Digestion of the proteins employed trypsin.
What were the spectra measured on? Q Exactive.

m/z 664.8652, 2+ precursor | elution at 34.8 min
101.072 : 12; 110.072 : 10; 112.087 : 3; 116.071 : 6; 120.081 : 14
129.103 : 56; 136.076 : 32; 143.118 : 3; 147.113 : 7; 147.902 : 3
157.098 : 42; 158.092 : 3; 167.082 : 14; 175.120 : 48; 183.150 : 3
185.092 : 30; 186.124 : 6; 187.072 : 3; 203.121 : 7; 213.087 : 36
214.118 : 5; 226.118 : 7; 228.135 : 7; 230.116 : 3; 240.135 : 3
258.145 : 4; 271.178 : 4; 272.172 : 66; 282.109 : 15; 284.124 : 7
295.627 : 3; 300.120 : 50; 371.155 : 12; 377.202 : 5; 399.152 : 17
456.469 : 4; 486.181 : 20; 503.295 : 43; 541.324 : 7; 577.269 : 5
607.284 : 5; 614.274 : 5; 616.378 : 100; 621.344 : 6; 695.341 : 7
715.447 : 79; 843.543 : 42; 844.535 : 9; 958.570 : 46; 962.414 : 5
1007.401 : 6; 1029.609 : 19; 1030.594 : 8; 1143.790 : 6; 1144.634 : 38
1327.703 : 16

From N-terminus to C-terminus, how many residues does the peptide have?
A total of 13 residues.

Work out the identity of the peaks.
175.120: y1 | 503.295: y5 | 616.378: y6 | 715.447: y7 | 843.543: y8 | 958.570: y9 | 1029.609: y10 | 1144.634: y11 | 621.344: y12(2+) | 185.092: b2 | 300.120: b3 | 371.155: b4 | 486.181: b5 | 614.274: b6 | 158.092: y1-NH3 | 271.178: y2-NH3 | 167.082: b2-H2O | 282.109: b3-H2O | 695.341: b7-H2O | 157.098: a2 | 187.072: int(DA) | 213.087: int(PD) | 228.135: int(LGG) | 284.124: int(PDA) | 399.152: int(PDAD) | 112.087: imm(R-NH3)

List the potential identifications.
SPDADKVLGGTIR [almost certain, 99%]

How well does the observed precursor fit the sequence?
Since the calculated m/z is 664.8621, the error works out to +4.7 ppm.